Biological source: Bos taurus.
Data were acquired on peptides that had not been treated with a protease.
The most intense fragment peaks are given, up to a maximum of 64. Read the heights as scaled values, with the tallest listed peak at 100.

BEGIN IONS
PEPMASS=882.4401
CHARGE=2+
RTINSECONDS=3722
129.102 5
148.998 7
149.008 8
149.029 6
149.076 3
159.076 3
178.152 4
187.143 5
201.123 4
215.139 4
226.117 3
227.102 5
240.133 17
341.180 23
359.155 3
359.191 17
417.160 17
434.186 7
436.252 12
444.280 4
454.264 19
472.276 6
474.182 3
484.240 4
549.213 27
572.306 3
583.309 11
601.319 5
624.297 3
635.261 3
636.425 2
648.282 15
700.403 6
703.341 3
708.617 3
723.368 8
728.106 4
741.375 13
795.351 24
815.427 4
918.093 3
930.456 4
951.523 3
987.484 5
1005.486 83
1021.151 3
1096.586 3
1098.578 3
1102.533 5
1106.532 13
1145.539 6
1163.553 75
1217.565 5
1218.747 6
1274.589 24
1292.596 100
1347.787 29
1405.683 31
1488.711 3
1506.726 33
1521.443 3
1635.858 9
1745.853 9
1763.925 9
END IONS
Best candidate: GTVTIEGTPLFVDKDDG [confident, 99%]
PTMs: none; Molecular formula: C77H122N18O29; Theoretical neutral mass: 1762.8625 Da; Mass error: +1.8 ppm; Intensity explained: 78%; Bond coverage: 11 of 16; Source protein: Plexin-A1 (PLXNA1, E1BFR4); Organism: Bos taurus; Observed mass: 1762.866 Da; Order taken from the database: G1-T2, P9-L10, K14-G17
Peak labels:
ion	m/z
y(12)	1292.596
y(9)	1005.486
y(11)	1163.553
y(14)	1506.726
y(13)	1405.683
y(5)	549.213
y(12)-18	1274.589
y(7)	795.351
b(4)-18	341.180
b(5)-18	454.264
b(4)	359.191
b(3)-18	240.133
y(4)-17	417.160
y(6)	648.282
y(10)	1106.532
b(8)-18	741.375
b(6)-18	583.309
y(4)	434.186
y(11)-18	1145.539
b(5)	472.276
internal PLFVDK	700.403
y(9)-18	987.484
internal TI-28	187.143
b(6)	601.319
internal TV	201.123
internal TI	215.139
a(5)	444.280
y(14)-18	1488.711
b(11)-18	1098.578
y(13)(2+)	703.341
internal PLFVD	572.306
internal DKDD	474.182
internal DKD	359.155
b(2)	159.076